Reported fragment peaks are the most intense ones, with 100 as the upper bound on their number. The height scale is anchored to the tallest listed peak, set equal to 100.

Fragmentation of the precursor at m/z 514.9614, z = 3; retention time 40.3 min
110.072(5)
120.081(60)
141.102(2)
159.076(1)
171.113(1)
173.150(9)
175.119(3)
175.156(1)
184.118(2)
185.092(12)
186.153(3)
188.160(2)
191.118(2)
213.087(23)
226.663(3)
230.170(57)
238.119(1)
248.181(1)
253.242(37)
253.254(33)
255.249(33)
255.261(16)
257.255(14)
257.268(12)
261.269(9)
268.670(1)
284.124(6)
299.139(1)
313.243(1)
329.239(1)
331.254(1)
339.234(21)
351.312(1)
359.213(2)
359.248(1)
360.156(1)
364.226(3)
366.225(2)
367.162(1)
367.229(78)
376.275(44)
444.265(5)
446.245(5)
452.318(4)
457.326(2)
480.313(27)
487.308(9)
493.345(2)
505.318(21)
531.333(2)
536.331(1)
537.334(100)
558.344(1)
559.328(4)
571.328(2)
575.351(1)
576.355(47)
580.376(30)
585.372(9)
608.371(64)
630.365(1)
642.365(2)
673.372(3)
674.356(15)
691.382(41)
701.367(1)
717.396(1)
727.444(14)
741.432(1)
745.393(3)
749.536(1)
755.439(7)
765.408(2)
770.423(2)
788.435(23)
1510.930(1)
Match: [TMT6plex]-HIGAFPDAEK[TMT6plex]
Estimated probability: 99%
Precursor mass error: +1.0 ppm
Explained intensity: 75%
Backbone bonds with an ion: 9 of 9
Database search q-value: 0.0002
Order not fixed by the main ion series: none
Fragment assignments:
110.072 → imm(H)
120.081 → imm(F)
171.113 → IG internal
184.118 → b1++
185.092 → PD-CO internal
213.087 → PD internal
230.170 → tag ion
284.124 → PDA internal
339.234 → a1+
359.248 → y1-NH3+
360.156 → FPD internal
367.229 → b1+
376.275 → y1+
452.318 → a2+
480.313 → b2+
487.308 → y2-H2O+
505.318 → y2+
537.334 → b3+
558.344 → y3-H2O+
559.328 → y3-NH3+
576.355 → y3+
580.376 → a4+
608.371 → b4+
673.372 → y4-H2O+
674.356 → y4-NH3+
691.382 → y4+
727.444 → a5+
755.439 → b5+
770.423 → y5-H2O+
788.435 → y5+

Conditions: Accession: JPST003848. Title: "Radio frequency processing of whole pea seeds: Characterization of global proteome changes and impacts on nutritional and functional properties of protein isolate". The sample material stems from Lathyrus oleraceus subsp. oleraceus. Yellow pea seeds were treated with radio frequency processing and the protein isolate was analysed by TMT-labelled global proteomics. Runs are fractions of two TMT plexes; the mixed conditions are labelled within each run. The sample: material: seed protein isolate. Protein digestion was performed with trypsin. MS instrument: Q Exactive.